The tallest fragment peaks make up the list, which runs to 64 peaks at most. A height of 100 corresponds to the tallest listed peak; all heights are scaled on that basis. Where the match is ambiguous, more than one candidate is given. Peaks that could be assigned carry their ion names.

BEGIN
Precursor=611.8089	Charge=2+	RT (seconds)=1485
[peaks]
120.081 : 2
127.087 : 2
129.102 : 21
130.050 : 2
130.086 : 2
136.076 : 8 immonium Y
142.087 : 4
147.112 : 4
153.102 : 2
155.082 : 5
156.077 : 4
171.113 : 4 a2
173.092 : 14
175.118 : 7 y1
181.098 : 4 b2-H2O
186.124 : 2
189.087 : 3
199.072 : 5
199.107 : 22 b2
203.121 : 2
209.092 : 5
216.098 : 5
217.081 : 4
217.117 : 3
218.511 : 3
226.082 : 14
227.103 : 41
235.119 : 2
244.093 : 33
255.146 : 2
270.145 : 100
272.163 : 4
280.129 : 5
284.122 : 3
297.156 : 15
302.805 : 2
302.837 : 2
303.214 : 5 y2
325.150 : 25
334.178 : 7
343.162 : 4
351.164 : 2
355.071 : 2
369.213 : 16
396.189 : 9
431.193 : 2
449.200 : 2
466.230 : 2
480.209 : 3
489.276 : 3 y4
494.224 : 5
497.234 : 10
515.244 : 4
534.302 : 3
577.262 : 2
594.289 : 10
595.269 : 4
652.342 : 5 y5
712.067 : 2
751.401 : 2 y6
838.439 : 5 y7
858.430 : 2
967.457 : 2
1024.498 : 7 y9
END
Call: TPGESVYGEKR [90%]
Modified residues: none; Formula: C52H83N15O19; Precursor mass error: +3.5 ppm; Bond coverage: 7 of 10; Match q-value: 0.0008

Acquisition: Experimental condition: material: conidial surface peptides (trypsin shaving); medium: potato dextrose agar. Enzymatic digestion was performed using trypsin. Instrument | Q Exactive HF.